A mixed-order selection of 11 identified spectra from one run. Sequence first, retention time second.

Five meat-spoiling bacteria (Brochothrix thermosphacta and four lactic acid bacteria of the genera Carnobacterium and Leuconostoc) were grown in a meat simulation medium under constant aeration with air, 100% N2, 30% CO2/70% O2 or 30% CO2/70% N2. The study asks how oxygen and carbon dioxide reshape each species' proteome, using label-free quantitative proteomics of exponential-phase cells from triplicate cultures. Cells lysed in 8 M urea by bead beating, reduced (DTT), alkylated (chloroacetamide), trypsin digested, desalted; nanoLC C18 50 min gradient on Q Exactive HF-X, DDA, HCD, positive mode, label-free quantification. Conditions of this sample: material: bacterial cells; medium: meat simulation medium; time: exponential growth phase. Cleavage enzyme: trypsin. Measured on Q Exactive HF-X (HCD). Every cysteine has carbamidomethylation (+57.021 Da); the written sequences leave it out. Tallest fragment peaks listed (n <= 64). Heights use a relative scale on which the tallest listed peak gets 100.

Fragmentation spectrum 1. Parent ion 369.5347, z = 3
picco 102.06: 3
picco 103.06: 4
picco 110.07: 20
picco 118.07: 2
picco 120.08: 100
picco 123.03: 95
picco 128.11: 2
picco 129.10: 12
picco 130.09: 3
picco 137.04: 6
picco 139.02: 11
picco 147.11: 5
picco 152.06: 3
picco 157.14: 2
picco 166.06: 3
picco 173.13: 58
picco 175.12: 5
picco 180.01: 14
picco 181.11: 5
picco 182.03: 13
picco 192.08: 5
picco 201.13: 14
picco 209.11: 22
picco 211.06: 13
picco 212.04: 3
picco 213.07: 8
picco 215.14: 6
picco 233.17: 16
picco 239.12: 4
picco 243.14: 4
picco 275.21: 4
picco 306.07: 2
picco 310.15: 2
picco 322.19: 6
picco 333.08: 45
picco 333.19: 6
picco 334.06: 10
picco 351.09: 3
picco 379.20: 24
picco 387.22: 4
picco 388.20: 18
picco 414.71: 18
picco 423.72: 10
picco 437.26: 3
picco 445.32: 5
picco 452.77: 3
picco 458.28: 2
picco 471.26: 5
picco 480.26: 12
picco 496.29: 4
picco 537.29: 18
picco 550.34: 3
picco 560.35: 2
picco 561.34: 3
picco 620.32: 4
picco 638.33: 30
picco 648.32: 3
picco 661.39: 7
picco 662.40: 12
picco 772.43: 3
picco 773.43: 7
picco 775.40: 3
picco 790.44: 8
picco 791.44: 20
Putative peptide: FLAHTGFGTR
Certainty: 0.99
Not ruled out: none
What each peak is: y1+ at 175.12; y3+ at 333.19; y4+ at 480.26; y5+ at 537.29; y6+ at 638.33; y7+ at 775.40; y7++ at 388.20; y8++ at 423.72; y6-H2O+ at 620.32; y7-H2O++ at 379.20; y8-H2O++ at 414.71; y9-H2O++ at 471.26; a2+ at 233.17; int AHT at 310.15; int LAH at 322.19; imm(H) at 110.07; imm(F) at 120.08
Elution time: 35.2 minutes

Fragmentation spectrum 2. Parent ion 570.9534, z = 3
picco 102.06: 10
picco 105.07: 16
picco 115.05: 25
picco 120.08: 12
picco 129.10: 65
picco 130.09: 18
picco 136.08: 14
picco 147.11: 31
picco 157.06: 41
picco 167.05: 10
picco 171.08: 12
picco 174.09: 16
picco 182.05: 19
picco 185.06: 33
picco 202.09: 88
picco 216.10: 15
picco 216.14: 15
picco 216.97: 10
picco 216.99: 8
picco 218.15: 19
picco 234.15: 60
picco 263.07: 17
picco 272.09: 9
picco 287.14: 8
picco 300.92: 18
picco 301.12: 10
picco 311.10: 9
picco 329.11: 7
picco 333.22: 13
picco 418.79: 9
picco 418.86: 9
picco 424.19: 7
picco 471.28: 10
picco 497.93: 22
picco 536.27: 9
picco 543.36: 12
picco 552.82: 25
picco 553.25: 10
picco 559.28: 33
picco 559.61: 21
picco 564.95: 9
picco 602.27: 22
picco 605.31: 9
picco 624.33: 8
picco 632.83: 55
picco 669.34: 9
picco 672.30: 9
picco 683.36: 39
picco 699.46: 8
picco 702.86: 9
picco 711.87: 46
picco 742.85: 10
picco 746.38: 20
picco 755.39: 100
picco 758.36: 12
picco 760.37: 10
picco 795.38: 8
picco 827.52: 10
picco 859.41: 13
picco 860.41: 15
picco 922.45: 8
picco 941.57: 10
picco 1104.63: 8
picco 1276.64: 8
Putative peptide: SNSGTCYNQRPIVSK
Certainty: 0.99
Not ruled out: none
What each peak is: y1+ at 147.11; y2+ at 234.15; y3+ at 333.22; y5+ at 543.36; y6+ at 699.46; y7+ at 827.52; y8+ at 941.57; y8++ at 471.28; y9+ at 1104.63; y9++ at 552.82; y10++ at 632.83; y11++ at 683.36; y12++ at 711.87; y13++ at 755.39; b2+ at 202.09; y1-H2O+ at 129.10; y1-NH3+ at 130.09; y2-H2O+ at 216.14; y12-H2O++ at 702.86; y13-H2O++ at 746.38; b2-NH3+ at 185.06; b3-NH3+ at 272.09; b4-NH3+ at 329.11; a2+ at 174.09; prec-H2O+++ at 564.95; imm(Y) at 136.08
Elution time: 28.8 minutes

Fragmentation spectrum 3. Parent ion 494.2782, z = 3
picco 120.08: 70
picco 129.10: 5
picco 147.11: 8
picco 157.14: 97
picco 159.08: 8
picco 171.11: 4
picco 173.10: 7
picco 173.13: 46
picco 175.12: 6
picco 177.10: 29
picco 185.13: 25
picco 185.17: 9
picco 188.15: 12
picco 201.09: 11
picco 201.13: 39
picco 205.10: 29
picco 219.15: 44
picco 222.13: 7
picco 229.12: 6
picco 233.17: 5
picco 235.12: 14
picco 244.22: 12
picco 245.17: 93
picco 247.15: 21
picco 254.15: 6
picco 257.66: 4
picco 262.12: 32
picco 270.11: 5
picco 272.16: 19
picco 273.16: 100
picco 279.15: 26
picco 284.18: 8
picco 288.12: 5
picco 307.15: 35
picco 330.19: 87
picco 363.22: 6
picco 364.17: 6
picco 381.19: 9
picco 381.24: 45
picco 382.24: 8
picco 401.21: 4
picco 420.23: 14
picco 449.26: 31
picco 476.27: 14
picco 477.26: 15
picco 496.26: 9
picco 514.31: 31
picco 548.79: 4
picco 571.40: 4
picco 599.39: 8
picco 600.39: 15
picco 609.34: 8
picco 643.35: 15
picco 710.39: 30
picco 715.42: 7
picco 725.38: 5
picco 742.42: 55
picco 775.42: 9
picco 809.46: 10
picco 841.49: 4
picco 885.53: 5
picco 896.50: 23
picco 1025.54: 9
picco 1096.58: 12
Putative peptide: AISLAESVTIDPHK
Certainty: 0.99
Not ruled out: none
What each peak is: y1+ at 147.11; y2+ at 284.18; y4+ at 496.26; y5+ at 609.34; y6+ at 710.39; y7+ at 809.46; y8+ at 896.50; y9+ at 1025.54; y10+ at 1096.58; y10++ at 548.79; b2+ at 185.13; b3+ at 272.16; y1-H2O+ at 129.10; y3-H2O+ at 363.22; b3-H2O+ at 254.15; a2+ at 157.14
Probably mixed in: FVVEPLER (2+, m/z 494.78): y1+ at 175.12; b2+ at 247.15; y4+ at 514.31; y5+ at 643.35; y6+ at 742.42; y7+ at 841.49
Elution time: 43.5 minutes

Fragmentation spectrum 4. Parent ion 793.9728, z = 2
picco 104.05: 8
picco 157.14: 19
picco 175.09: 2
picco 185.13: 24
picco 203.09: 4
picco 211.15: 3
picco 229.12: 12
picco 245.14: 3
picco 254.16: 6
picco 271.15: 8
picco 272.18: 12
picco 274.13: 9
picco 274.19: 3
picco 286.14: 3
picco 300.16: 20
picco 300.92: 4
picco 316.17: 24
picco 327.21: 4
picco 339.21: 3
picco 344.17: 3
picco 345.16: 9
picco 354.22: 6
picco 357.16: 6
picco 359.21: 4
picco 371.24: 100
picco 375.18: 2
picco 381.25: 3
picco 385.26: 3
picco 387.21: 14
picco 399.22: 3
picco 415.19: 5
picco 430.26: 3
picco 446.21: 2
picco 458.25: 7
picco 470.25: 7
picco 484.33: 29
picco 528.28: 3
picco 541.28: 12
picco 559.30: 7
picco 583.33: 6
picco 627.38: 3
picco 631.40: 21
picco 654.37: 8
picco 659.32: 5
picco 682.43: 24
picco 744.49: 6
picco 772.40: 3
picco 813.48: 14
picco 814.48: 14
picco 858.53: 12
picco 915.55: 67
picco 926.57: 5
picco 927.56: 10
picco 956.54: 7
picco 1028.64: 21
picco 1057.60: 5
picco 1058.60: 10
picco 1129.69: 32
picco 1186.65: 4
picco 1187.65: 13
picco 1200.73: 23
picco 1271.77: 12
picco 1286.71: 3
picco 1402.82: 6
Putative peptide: AIMAATLGNLFIPRV
Certainty: 0.99
Not ruled out: none
What each peak is: y2+ at 274.19; y3+ at 371.24; y4+ at 484.33; y5+ at 631.40; y6+ at 744.49; y7+ at 858.53; y8+ at 915.55; y9+ at 1028.64; y10+ at 1129.69; y11+ at 1200.73; y12+ at 1271.77; y13+ at 1402.82; b2+ at 185.13; b3+ at 316.17; b4+ at 387.21; b5+ at 458.25; b6+ at 559.30; b10+ at 956.54; y3-NH3+ at 354.22; y12-H2O++ at 627.38; b6-H2O+ at 541.28; b7-H2O+ at 654.37; a2+ at 157.14; a4+ at 359.21; a5+ at 430.26; int MA-CO at 175.09; int MA at 203.09; int IP at 211.15; int IM at 245.14; int PR at 254.16; int MAA at 274.13; int MAAT at 375.18; imm(M) at 104.05
Elution time: 66.6 minutes

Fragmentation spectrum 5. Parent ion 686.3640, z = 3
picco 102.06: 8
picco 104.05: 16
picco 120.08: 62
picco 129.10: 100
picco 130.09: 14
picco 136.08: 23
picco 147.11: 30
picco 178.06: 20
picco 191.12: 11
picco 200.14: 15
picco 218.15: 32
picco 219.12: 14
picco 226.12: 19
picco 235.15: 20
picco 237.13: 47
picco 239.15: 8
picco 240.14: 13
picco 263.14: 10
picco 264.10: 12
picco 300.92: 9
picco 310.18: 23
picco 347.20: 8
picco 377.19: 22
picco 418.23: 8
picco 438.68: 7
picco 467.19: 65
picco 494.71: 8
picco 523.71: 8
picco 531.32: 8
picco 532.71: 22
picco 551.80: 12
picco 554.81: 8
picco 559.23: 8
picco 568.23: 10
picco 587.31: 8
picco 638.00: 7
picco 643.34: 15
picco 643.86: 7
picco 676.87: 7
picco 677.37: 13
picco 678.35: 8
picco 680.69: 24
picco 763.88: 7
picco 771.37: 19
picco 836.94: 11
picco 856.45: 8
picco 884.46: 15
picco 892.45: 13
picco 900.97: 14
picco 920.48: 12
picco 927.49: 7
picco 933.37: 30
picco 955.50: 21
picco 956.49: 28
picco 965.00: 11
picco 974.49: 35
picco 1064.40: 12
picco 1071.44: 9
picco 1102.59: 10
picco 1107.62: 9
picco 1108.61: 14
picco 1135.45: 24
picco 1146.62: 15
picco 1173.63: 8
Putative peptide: KQQGEAEIAKGEQELAEAK
Certainty: 0.99
Not ruled out: none
What each peak is: y1+ at 147.11; y2+ at 218.15; y3+ at 347.20; y4+ at 418.23; y5+ at 531.32; y9+ at 974.49; y10+ at 1102.59; y10++ at 551.80; y11+ at 1173.63; y11++ at 587.31; y12++ at 643.86; y16++ at 836.94; y17++ at 900.97; y18++ at 965.00; b7+ at 771.37; b8+ at 884.46; b9+ at 955.50; b14++ at 763.88; b17++ at 920.48; y1-H2O+ at 129.10; y1-NH3+ at 130.09; y2-H2O+ at 200.14; y6-NH3+ at 643.34; y9-H2O+ at 956.49; y17-NH3++ at 892.45; b2-H2O+ at 239.15; b2-NH3+ at 240.14; b2-H2O++ at 120.08; b7-H2O++ at 377.19; prec-NH3+++ at 680.69; imm(E) at 102.06
Elution time: 37.5 minutes

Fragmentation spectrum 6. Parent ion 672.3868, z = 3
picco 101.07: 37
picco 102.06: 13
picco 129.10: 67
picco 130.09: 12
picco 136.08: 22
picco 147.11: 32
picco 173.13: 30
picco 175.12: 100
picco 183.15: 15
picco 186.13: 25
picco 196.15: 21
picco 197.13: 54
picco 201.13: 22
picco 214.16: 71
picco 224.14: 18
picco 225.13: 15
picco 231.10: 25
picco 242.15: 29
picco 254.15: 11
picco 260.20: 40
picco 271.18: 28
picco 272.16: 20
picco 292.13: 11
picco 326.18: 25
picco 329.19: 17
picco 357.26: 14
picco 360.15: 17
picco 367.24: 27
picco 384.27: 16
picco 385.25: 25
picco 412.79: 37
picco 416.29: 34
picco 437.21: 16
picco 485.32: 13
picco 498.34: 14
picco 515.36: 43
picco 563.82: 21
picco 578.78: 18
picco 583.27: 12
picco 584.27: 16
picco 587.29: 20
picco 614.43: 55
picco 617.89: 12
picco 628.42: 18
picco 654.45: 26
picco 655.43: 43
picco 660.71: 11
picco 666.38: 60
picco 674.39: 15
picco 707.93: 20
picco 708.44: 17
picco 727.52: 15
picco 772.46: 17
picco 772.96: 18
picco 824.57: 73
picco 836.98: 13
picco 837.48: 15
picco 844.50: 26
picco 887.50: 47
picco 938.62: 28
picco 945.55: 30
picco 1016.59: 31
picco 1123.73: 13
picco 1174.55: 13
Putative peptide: QLTEEYQGKNPLVVGVLK
Certainty: 0.99
Not ruled out: none
What each peak is: y1+ at 147.11; y2+ at 260.20; y4+ at 416.29; y5+ at 515.36; y6+ at 614.43; y7+ at 727.52; y8+ at 824.57; y8++ at 412.79; y9+ at 938.62; y11+ at 1123.73; y13++ at 707.93; y14++ at 772.46; y15++ at 836.98; y16++ at 887.50; b2+ at 242.15; y1-H2O+ at 129.10; y1-NH3+ at 130.09; y5-NH3+ at 498.34; y12-NH3++ at 617.89; b2-H2O+ at 224.14; b2-NH3+ at 225.13; b3-NH3+ at 326.18; b5-H2O+ at 583.27; b5-NH3+ at 584.27; b10-NH3+ at 1174.55; b10-H2O++ at 587.29; a1+ at 101.07; a2+ at 214.16; prec-H2O+++ at 666.38; int GK at 186.13; int TE at 231.10; int YQ at 292.13; int TEE at 360.15; imm(E) at 102.06; imm(Y) at 136.08; y14++ M+1 at 772.96; y15++ M+1 at 837.48
Probably mixed in: SLQATGLEVTGIR (2+, m/z 672.89): y1+ at 175.12; b2+ at 201.13; b3+ at 329.19; y6+ at 674.39; y8+ at 844.50; y9+ at 945.55; y10+ at 1016.59
Elution time: 49.1 minutes

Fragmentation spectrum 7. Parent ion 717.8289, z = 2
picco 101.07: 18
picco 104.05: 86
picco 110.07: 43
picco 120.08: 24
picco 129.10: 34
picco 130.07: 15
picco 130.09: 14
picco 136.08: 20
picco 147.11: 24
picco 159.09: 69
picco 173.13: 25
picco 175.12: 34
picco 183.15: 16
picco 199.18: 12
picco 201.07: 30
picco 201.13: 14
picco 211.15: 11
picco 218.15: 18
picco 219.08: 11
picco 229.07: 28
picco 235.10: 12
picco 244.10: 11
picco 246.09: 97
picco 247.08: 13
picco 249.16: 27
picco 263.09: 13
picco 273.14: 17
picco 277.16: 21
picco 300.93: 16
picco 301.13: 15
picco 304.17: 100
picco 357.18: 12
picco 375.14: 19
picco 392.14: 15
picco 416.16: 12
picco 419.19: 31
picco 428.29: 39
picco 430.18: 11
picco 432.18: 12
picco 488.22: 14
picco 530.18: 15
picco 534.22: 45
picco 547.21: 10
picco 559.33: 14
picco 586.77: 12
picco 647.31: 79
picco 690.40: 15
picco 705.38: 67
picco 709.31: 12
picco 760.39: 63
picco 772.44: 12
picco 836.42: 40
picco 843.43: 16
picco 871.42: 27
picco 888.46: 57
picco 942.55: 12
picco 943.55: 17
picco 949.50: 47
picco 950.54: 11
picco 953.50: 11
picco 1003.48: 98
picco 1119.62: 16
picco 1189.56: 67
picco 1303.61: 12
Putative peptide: MNWDQLLDDER
Certainty: 0.99
Not ruled out: none
What each peak is: y1+ at 175.12; y2+ at 304.17; y3+ at 419.19; y4+ at 534.22; y5+ at 647.31; y6+ at 760.39; y7+ at 888.46; y8+ at 1003.48; y9+ at 1189.56; y10+ at 1303.61; b2+ at 246.09; b3+ at 432.18; b4+ at 547.21; y9-NH3++ at 586.77; b2-NH3+ at 229.07; b4-NH3+ at 530.18; prec-NH3++ at 709.31; int DQ at 244.10; int NW-CO at 273.14; int NW at 301.13; int DQL at 357.18; int NWD at 416.16; int WDQ at 430.18; imm(Q) at 101.07; imm(M) at 104.05; imm(W) at 159.09
Elution time: 55.3 minutes

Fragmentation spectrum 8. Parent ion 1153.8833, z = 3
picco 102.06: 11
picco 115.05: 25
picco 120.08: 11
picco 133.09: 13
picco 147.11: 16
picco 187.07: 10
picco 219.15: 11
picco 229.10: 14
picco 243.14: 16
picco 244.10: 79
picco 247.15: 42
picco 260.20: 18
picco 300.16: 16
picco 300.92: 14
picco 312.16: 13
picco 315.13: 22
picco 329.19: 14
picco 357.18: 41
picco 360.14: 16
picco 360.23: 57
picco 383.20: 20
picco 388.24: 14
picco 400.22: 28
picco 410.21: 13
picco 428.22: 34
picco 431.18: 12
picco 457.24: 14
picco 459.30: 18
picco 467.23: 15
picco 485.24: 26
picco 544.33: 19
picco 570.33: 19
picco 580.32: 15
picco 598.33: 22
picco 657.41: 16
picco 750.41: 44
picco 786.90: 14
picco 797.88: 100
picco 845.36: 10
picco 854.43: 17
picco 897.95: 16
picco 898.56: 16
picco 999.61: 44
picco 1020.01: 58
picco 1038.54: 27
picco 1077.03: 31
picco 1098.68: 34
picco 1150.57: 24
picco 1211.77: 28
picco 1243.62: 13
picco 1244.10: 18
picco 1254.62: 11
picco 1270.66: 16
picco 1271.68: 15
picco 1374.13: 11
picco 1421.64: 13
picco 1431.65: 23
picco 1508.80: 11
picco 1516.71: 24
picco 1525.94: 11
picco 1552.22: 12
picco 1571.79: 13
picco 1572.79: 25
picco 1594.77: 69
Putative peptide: GGELAGLDTCWFNPFSLPNETDCKPTYEIK
Certainty: 0.99
Not ruled out: none
What each peak is: y1+ at 147.11; y2+ at 260.20; y6+ at 750.41; y8+ at 1038.54; y10+ at 1254.62; y13+ at 1594.77; y13++ at 797.88; y14++ at 854.43; y15++ at 897.95; y17++ at 1020.01; y18++ at 1077.03; y19++ at 1150.57; y20++ at 1243.62; y22++ at 1374.13; y23++ at 1431.65; y25++ at 1516.71; y26++ at 1552.22; b2+ at 115.05; b3+ at 244.10; b4+ at 357.18; b5+ at 428.22; b6+ at 485.24; b7+ at 598.33; b13+ at 1421.64; b5-H2O+ at 410.21; b6-H2O+ at 467.23; b7-H2O+ at 580.32; a4+ at 329.19; a5+ at 400.22; a6+ at 457.24; a7+ at 570.33; int GE at 187.07; int EL at 243.14; int GEL at 300.16; imm(E) at 102.06; imm(F) at 120.08
Elution time: 62.8 minutes

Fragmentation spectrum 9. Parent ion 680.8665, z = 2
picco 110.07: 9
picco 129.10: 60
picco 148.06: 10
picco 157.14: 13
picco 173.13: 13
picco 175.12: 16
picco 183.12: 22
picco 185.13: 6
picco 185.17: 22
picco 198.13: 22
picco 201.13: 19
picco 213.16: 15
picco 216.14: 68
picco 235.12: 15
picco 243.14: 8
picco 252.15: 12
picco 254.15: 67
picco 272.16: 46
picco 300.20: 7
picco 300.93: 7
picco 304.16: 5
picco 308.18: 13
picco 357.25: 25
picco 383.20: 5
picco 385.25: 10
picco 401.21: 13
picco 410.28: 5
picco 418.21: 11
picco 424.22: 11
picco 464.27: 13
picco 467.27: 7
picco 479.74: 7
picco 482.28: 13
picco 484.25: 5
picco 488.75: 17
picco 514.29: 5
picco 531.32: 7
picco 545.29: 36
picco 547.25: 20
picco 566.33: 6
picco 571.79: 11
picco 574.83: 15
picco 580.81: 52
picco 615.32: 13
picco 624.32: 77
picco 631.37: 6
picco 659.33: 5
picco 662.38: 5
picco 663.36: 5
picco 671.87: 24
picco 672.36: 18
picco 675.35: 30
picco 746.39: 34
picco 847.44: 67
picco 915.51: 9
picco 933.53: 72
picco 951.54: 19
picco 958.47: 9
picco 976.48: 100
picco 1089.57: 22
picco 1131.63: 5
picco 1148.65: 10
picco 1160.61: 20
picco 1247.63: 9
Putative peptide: ISAIETAKENER
Certainty: 0.99
Not ruled out: none
What each peak is: y1+ at 175.12; y2+ at 304.16; y3+ at 418.21; y4+ at 547.25; y5+ at 675.35; y6+ at 746.39; y7+ at 847.44; y7++ at 424.22; y8+ at 976.48; y8++ at 488.75; y9+ at 1089.57; y9++ at 545.29; y10+ at 1160.61; y10++ at 580.81; y11+ at 1247.63; y11++ at 624.32; b2+ at 201.13; b3+ at 272.16; b4+ at 385.25; b5+ at 514.29; y8-H2O+ at 958.47; y8-H2O++ at 479.74; y11-H2O++ at 615.32; b2-H2O+ at 183.12; b3-H2O+ at 254.15; a2+ at 173.13; a4+ at 357.25; prec-NH3++ at 672.36; int AI-CO at 157.14; int AI at 185.13; int IE at 243.14; int SAIE at 401.21
Elution time: 29.2 minutes

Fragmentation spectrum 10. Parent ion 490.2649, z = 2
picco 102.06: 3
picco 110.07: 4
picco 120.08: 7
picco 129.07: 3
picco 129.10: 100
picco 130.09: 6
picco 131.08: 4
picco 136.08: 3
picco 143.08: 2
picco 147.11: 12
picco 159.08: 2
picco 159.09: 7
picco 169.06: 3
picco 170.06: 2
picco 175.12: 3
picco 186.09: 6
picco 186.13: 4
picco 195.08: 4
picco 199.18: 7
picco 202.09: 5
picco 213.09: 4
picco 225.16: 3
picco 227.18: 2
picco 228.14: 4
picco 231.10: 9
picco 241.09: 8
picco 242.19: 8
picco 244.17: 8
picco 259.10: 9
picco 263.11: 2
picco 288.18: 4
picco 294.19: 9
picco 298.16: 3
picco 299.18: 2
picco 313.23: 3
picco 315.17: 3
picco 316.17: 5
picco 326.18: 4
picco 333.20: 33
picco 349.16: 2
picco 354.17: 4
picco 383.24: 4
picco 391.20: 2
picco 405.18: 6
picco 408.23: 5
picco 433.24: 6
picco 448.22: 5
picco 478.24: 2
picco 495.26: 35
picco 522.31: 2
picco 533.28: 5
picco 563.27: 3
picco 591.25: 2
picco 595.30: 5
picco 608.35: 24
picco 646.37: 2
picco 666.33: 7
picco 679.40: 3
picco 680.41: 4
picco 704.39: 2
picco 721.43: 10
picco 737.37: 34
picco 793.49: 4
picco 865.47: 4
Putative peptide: EEIISNFK
Certainty: 0.99
Not ruled out: none
What each peak is: y1+ at 147.11; y2+ at 294.19; y3+ at 408.23; y4+ at 495.26; y5+ at 608.35; y6+ at 721.43; b2+ at 259.10; y1-H2O+ at 129.10; y1-NH3+ at 130.09; y3-NH3+ at 391.20; y4-NH3+ at 478.24; b2-H2O+ at 241.09; b3-H2O+ at 354.17; a1+ at 102.06; a2+ at 231.10; int ISN at 315.17; int SNF at 349.16; imm(F) at 120.08
Elution time: 40.6 minutes

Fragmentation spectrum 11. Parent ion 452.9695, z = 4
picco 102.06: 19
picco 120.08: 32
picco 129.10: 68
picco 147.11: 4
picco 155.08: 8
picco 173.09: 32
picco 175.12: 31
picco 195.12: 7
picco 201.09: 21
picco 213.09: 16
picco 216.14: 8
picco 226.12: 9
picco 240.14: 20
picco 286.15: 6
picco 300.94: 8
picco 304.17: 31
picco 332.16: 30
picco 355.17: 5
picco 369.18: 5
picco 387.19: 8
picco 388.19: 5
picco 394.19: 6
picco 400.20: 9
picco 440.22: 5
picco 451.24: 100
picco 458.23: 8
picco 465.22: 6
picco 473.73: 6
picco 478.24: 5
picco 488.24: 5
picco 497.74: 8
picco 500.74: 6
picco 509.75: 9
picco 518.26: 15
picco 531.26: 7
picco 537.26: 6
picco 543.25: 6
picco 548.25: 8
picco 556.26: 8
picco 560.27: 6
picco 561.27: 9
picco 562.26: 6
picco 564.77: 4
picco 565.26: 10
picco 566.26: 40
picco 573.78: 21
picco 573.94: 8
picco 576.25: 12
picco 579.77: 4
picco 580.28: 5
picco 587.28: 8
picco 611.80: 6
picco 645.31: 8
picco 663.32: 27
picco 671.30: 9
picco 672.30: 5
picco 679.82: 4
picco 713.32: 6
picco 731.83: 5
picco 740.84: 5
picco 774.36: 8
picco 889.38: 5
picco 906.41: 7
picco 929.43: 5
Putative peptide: AEKEETSKDQPDFER
Certainty: 0.99
Not ruled out: none
What each peak is: y1+ at 175.12; y2+ at 304.17; y3+ at 451.24; y3++ at 226.12; y4+ at 566.26; y5+ at 663.32; y5++ at 332.16; y7+ at 906.41; y9++ at 561.27; y10++ at 611.80; y12++ at 740.84; b2+ at 201.09; b4+ at 458.23; b5+ at 587.28; b9++ at 509.75; b10++ at 573.78; b12++ at 679.82; y2-H2O+ at 286.15; y4-H2O+ at 548.25; y5-H2O+ at 645.31; y6-NH3+ at 774.36; y6-H2O++ at 387.19; y7-NH3+ at 889.38; y12-H2O++ at 731.83; b4-H2O+ at 440.22; b9-H2O++ at 500.74; b10-H2O++ at 564.77; b10-NH3++ at 565.26; b12-NH3++ at 671.30; a2+ at 173.09; int PD at 213.09; int SK at 216.14; int KEET at 488.24; imm(E) at 102.06; imm(F) at 120.08
Elution time: 26.3 minutes